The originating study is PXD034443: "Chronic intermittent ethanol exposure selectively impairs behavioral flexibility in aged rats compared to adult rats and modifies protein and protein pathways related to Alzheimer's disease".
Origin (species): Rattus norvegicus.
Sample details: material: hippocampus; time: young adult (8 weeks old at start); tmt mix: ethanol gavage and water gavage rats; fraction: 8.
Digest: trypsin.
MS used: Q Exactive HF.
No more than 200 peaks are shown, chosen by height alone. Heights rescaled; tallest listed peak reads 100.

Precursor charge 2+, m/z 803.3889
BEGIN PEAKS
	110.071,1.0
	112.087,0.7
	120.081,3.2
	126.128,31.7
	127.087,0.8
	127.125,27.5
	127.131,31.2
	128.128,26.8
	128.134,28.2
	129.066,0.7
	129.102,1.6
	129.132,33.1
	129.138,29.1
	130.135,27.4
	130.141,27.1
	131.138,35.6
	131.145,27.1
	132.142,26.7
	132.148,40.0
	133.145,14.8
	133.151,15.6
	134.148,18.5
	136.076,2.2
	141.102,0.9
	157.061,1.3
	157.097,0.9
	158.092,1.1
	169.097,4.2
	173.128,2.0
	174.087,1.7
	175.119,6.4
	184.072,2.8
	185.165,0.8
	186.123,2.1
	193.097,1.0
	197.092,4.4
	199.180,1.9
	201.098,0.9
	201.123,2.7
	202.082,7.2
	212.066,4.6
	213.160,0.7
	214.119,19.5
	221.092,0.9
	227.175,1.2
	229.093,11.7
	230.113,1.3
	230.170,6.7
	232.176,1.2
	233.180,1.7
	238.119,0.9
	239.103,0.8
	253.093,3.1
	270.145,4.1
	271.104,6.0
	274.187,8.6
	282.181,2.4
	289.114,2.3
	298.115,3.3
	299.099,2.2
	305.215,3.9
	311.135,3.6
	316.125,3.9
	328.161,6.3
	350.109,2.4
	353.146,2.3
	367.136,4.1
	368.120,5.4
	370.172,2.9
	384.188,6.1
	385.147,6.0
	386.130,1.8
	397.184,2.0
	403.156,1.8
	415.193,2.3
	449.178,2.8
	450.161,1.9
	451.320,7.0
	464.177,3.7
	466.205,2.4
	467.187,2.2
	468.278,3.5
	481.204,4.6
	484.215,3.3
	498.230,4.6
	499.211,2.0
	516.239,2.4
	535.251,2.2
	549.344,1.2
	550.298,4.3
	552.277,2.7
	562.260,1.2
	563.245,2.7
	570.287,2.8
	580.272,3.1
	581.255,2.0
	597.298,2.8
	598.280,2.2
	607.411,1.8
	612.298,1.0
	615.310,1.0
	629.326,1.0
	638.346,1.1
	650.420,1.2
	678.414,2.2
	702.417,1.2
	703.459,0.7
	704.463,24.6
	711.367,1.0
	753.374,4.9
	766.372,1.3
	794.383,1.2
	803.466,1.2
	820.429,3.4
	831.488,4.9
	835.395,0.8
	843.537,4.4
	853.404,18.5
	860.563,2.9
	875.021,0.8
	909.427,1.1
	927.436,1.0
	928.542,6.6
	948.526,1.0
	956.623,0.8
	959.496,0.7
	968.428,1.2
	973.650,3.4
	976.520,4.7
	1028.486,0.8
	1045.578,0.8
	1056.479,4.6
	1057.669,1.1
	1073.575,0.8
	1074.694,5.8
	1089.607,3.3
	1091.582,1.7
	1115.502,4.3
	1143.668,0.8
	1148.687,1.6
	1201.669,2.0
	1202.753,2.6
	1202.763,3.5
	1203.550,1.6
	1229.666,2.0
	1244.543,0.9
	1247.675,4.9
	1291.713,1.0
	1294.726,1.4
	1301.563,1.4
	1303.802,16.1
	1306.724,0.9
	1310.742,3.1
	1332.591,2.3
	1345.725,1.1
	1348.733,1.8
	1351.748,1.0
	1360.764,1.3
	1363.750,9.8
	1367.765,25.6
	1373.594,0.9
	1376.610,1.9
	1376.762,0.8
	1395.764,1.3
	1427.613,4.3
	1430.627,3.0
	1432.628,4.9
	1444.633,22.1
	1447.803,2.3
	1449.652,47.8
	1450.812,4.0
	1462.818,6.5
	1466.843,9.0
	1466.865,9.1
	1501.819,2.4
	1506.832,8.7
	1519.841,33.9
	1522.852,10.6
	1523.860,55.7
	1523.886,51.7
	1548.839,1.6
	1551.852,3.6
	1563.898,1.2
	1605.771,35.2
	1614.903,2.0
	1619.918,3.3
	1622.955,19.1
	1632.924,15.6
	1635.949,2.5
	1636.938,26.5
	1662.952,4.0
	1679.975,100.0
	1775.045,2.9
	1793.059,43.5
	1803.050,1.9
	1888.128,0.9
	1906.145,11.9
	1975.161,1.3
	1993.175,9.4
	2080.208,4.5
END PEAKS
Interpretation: (tmtpro)-GEFDSSEFEVR [90%]
Chemical formula: C64[13C]7H105N15[15N]2O25 | Monoisotopic mass: 1604.7643 Da | Explained intensity: 37% | Bond coverage: 10 of 10 | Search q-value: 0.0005 | Organism: Rattus norvegicus | Stretches of unproven order: none
Peaks accounted for:
* 112.087 = imm. R-NH3
* 120.081 = imm. F
* 126.128 = reporter
* 127.125 = reporter
* 127.131 = reporter
* 128.128 = reporter
* 128.134 = reporter
* 129.132 = reporter
* 129.138 = reporter
* 130.135 = reporter
* 130.141 = reporter
* 131.138 = reporter
* 131.145 = reporter
* 132.142 = reporter
* 132.148 = reporter
* 133.145 = reporter
* 133.151 = reporter
* 134.148 = reporter
* 158.092 = y(1)-NH3+
* 175.119 = y(1)+
* 274.187 = y(2)+
* 305.215 = tag ion
* 550.298 = y(4)+
* 638.346 = b(3)+
* 753.374 = b(4)+
* 766.372 = y(6)+
* 794.383 = parent-H2O++
* 835.395 = y(7)-H2O+
* 853.404 = y(7)+
* 909.427 = b(6)-H2O+
* 927.436 = b(6)+
* 968.428 = y(8)+
* 1028.486 = a(7)+
* 1056.479 = b(7)+
* 1115.502 = y(9)+
* 1203.550 = b(8)+
* 1244.543 = y(10)+
* 1332.591 = b(9)+
* 1605.771 = parent+